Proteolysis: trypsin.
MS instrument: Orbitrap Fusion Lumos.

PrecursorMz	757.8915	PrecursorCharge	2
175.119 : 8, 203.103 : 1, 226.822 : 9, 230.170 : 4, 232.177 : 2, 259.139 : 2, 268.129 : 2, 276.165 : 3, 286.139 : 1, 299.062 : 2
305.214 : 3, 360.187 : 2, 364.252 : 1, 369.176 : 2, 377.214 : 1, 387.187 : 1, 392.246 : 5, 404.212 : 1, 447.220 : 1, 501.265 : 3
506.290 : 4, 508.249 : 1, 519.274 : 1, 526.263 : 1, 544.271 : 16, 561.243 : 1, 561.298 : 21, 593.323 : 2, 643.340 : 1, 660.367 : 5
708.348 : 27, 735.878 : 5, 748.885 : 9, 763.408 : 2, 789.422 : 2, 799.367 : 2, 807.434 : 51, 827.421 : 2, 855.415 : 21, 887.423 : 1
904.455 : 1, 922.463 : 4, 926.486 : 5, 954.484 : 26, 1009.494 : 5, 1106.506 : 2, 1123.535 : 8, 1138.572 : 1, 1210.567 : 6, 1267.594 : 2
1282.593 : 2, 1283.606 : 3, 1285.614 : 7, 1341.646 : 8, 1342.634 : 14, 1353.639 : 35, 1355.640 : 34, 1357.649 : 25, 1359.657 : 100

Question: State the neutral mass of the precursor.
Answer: Applying (m/z − 1.00728) × 2 yields 1513.768 Da.

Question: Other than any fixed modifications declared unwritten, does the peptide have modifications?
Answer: Yes, this peptide carries a TMTpro tag on the N-terminus.

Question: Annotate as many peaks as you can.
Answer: 175.119 is y1 +R, 276.165 is y2 +T, 377.214 is y3 +T, 561.298 is y5 +PS, 660.367 is y6 +V, 807.434 is y7 +F, 922.463 is y8 +D, 1009.494 is y9 +S, 1123.535 is y10 +N, 392.246 is b1 +[TMTpro]-S, 506.290 is b2 +N, 593.323 is b3 +S, 708.348 is b4 +D, 855.415 is b5 +F, 954.484 is b6 +V, 1138.572 is b8 +PS, 259.139 is y2-NH3, 360.187 is y3-NH3, 447.220 is y4-NH3, 544.271 is y5-NH3, 643.340 is y6-NH3, 789.422 is y7-H2O, 904.455 is y8-H2O, 1106.506 is y10-NH3, 364.252 is a1, 827.421 is a5, 926.486 is a6, 748.885 is parent-H2O++, 203.103 is int(TT), 268.129 is int(PST-H2O), 286.139 is int(PST), 387.187 is int(PSTT), 305.214 is intact tag

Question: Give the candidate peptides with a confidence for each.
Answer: [TMTpro]-SNSDFVPSTTR
Reliability: 99%

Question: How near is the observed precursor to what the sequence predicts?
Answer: Calculated m/z 757.8921 implies an error of -0.8 ppm.